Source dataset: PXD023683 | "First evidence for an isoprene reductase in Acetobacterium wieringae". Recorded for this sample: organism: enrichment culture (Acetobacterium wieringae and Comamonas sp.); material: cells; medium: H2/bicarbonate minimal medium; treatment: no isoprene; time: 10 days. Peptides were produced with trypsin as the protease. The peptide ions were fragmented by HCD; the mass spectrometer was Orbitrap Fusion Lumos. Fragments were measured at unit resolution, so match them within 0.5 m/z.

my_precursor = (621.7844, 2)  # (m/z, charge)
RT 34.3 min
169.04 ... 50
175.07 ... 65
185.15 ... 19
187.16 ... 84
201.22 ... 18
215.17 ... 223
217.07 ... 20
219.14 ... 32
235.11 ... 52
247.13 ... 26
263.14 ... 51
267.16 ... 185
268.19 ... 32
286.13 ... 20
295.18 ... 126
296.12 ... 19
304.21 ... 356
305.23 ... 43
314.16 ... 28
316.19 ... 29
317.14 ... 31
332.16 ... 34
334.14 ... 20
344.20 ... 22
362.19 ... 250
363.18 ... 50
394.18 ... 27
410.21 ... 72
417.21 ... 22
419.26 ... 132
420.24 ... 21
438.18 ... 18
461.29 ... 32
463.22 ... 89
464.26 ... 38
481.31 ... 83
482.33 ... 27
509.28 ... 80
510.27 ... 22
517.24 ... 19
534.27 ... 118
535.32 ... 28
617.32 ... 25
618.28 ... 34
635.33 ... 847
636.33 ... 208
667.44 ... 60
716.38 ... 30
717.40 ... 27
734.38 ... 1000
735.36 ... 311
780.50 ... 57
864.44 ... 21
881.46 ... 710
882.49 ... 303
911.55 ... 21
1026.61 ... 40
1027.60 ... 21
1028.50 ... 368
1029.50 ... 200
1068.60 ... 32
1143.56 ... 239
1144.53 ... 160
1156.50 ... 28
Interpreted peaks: 175.07 [y_1] | 187.16 [a_2] | 215.17 [b_2] | 304.21 [y_2] | 334.14 [a_3] | 344.20 [b_3-18] | 362.19 [b_3] | 363.18 [b_3 iso1] | 419.26 [y_3] | 420.24 [y_3 iso1] | 481.31 [a_4] | 509.28 [b_4] | 510.27 [b_4 iso1] | 517.24 [y_4-17] | 534.27 [y_4] | 535.32 [y_4 iso1] | 617.32 [y_5-18] | 618.28 [y_5-17] | 635.33 [y_5] | 636.33 [y_5 iso1] | 716.38 [y_6-18] | 734.38 [y_6] | 735.36 [y_6 iso1] | 864.44 [y_7-17] | 881.46 [y_7] | 882.49 [y_7 iso1] | 911.55 [a_8] | 1028.50 [y_8] | 1029.50 [y_8 iso1] | 1068.60 [b_9] | 1143.56 [y_9] | 1144.53 [y_9 iso1]
Peptide: VDFFVTDDER - 0.99
PTMs: none
Elemental formula: C55H79N13O20
Calculated mass: 1241.5564 Da
Residues whose order the peaks leave open: none